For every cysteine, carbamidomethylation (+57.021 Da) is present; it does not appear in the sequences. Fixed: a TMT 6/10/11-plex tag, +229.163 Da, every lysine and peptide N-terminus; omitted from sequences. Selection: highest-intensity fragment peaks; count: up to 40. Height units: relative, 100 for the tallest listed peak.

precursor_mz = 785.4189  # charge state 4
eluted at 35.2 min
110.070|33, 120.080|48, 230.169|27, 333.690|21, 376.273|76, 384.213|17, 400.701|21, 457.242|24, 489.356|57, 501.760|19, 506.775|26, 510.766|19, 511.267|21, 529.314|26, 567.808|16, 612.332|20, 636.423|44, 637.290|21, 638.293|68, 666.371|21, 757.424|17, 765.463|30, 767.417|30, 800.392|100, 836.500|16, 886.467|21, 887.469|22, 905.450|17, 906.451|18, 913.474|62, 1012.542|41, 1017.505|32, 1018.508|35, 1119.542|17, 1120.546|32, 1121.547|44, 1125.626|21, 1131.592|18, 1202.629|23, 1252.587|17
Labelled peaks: 376.273 [y(1) +K], 489.356 [y(2) +L], 636.423 [y(3) +F], 765.463 [y(4) +E], 836.500 [y(5) +A], 800.392 [b(6)], 913.474 [b(7) +I], 1012.542 [b(8) +V], 1125.626 [b(9) +L], 110.070 [imm H], 120.080 [imm F], 230.169 [cleaved tag]
Ranked matches:
1. DPATEGIVLIGEIGGHAEENAAEFLK, probability 90%
Elemental formula: C134[13C]8H226N32[15N]2O45
Monoisotopic mass: 3137.6650 Da
Explained intensity: 45%
Measured neutral mass: 3137.646 Da

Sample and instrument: Digested with trypsin. Acquired with HCD fragmentation.